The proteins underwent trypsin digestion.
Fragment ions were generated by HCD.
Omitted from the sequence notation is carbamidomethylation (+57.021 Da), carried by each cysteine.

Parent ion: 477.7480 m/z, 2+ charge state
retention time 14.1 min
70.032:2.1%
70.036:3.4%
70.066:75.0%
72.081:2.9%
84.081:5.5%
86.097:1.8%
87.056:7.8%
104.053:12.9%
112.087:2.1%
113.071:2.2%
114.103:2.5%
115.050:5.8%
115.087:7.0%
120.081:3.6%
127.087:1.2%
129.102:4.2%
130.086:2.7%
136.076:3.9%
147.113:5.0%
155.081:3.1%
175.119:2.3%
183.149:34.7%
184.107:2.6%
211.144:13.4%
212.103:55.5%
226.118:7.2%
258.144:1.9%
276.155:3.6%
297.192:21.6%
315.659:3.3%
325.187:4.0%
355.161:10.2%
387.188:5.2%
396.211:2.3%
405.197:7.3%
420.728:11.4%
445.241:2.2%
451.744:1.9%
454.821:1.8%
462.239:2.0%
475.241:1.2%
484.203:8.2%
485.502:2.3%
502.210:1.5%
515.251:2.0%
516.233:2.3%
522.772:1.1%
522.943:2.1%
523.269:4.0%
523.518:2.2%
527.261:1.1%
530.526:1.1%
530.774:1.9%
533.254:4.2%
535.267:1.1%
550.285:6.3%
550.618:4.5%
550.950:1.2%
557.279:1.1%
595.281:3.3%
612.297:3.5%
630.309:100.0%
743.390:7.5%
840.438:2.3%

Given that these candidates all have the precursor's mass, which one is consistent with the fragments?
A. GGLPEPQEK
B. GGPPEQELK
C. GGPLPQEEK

Answer: C
Count of matched b and y ions: 8 for A, 6 for B and 12 for C.

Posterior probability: 99%
Annotated peaks:
147.113 → y1+ +K
276.155 → y2+ +E
405.197 → y3+ +E
533.254 → y4+ +Q
630.309 → y5+ +P
315.659 → y5++
743.390 → y6+ +L
840.438 → y7+ +P
420.728 → y7++
115.050 → b2+ +GG
212.103 → b3+ +P
325.187 → b4+ +L
129.102 → y1-H2O+
130.086 → y1-NH3+
258.144 → y2-H2O+
387.188 → y3-H2O+
515.251 → y4-H2O+
516.233 → y4-NH3+
612.297 → y5-H2O+
87.056 → a2+
184.107 → a3+
297.192 → a4+
127.087 → internal GP-CO
155.081 → internal GP
183.149 → internal PL-CO
211.144 → internal PL
226.118 → internal PQ
355.161 → internal PQE
484.203 → internal PQEE
70.066 → imm P
84.081 → imm K-NH3
86.097 → imm L/I